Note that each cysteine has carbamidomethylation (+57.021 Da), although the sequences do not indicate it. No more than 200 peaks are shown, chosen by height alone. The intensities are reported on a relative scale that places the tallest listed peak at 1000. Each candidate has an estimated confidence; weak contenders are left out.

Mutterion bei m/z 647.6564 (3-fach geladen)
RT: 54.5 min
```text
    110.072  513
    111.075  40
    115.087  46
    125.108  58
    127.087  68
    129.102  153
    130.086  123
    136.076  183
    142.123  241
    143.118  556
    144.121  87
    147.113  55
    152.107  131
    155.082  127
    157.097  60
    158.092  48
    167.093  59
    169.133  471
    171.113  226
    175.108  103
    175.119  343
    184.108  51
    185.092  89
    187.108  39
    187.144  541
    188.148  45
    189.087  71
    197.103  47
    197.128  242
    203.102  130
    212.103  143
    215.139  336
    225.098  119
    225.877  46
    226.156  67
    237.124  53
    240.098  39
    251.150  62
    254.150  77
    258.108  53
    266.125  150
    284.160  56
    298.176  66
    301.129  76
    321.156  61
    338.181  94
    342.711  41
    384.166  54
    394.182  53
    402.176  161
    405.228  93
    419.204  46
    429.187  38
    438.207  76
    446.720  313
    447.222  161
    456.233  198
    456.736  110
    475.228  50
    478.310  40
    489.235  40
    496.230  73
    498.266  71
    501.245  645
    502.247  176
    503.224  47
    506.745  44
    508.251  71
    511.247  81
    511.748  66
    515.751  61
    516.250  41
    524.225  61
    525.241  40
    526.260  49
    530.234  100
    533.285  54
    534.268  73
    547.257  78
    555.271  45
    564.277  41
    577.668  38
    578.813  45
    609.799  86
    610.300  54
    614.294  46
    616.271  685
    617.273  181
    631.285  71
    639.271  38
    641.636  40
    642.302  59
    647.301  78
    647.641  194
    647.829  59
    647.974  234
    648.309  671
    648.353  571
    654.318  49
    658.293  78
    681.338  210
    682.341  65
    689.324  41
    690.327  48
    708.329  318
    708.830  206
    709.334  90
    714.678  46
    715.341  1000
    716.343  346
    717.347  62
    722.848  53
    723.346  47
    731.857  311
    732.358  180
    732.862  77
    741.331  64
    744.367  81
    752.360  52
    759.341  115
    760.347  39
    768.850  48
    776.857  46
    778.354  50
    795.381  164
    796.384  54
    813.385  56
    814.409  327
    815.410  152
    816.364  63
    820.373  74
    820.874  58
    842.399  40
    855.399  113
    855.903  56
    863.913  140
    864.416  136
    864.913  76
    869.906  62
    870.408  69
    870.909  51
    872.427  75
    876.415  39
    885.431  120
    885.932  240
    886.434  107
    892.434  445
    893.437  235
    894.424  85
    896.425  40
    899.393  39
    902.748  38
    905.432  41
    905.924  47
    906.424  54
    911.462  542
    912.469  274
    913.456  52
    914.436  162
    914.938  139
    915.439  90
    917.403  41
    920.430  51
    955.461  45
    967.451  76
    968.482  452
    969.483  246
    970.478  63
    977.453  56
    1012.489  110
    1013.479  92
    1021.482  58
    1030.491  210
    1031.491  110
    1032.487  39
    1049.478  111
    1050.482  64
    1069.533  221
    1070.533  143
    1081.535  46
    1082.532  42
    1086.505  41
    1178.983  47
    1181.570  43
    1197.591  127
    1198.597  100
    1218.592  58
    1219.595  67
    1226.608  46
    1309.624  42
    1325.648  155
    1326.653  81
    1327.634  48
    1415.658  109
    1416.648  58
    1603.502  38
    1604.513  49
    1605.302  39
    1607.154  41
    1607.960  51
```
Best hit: LTTYHQQTGPVVDYYR - very high
Modified residues: none | Chemical formula: C88H129N23O27 | Explained intensity: 51% | Bond coverage: 15 of 15 | Measured neutral mass: 1939.947 Da
Interpreted peaks:
ion	m/z
immonium H	110.072
immonium H M+1	111.075
internal GP-CO	127.087
immonium Y	136.076
internal GP	155.082
y1-NH3+	158.092
internal TT-CO	175.108
y1+	175.119
internal TT-H2O	185.092
a2+	187.144
a2+ M+1	188.148
b2-H2O+	197.128
internal TT	203.102
b2+	215.139
internal GPV	254.150
internal HQ	266.125
b3-H2O+	298.176
internal YH	301.129
y2-NH3+	321.156
y2+	338.181
internal TYH-H2O	384.166
internal HQQ	394.182
internal TYH	402.176
internal YHQ	429.187
y7++	456.233
y7++ M+1	456.736
y3+	501.245
y3+ M+1	502.247
internal TTYH	503.224
b9-H2O++	506.745
b9++	515.751
b9++ M+1	516.250
y9-H2O++	526.260
internal TYHQ	530.234
b10-H2O++	555.271
b10++	564.277
y4+	616.271
y4+ M+1	617.273
y11-H2O++	654.318
y5+	715.341
y5+ M+1	716.343
y5+ M+2	717.347
y12-H2O++	722.848
y12-H2O++ M+1	723.346
y12++	731.857
y12++ M+1	732.358
y12++ M+2	732.862
b6+	744.367
y13++	813.385
y6+	814.409
y6+ M+1	815.410
b7-NH3+	855.399
y14++	863.913
y14++ M+1	864.416
y14++ M+2	864.913
b7+	872.427
y15-H2O++	905.432
y7+	911.462
y7+ M+1	912.469
y15++	914.436
y15++ M+1	914.938
y15++ M+2	915.439
b8-H2O+	955.461
y8+	968.482
y8+ M+1	969.483
y8+ M+2	970.478
b9-H2O+	1012.489
b9+	1030.491
b9+ M+1	1031.491
b9+ M+2	1032.487
y9+	1069.533
y9+ M+1	1070.533
y10+	1197.591
y10+ M+1	1198.597
b11+	1226.608
y11+	1325.648
y11+ M+1	1326.653

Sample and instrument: The sample comes from Phaffia rhodozyma. The digest was prepared with trypsin. Fragmentation was carried out by HCD, with Q Exactive HF-X as the instrument.